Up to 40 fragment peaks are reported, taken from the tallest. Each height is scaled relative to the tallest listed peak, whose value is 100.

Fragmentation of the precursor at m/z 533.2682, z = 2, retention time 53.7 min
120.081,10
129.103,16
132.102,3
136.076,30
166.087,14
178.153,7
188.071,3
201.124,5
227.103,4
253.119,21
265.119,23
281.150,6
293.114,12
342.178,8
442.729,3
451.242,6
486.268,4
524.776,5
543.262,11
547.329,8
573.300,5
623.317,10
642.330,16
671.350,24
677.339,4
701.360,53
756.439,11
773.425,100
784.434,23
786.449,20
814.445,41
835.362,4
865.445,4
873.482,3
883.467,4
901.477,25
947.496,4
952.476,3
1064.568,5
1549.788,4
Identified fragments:
132.102 → y1
547.329 → y5
773.425 → y7
293.114 → b2
835.362 → b7
442.729 → y8-H2O++
265.119 → a2
543.262 → internal PEMGK
642.330 → internal PEMGKV
136.076 → immonium Y
Best candidate: YEPEMGKVI, 0.98
PTMs: none; Precursor error: +0.6 ppm; Bonds covered: 4 of 8; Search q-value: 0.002; Source protein: Sarcoplasmic/endoplasmic reticulum calcium ATPase 3 (ATP2A3, Q93084); Residues: 122-130; Protein's organism: Homo sapiens; Order not fixed by the main ion series: Y1-E2, P3-E4, M5-K7

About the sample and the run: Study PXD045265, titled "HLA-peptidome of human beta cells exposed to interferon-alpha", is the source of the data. Taxon: Homo sapiens. Undigested sample; no protease applied. Note that the instrument was Q Exactive HF.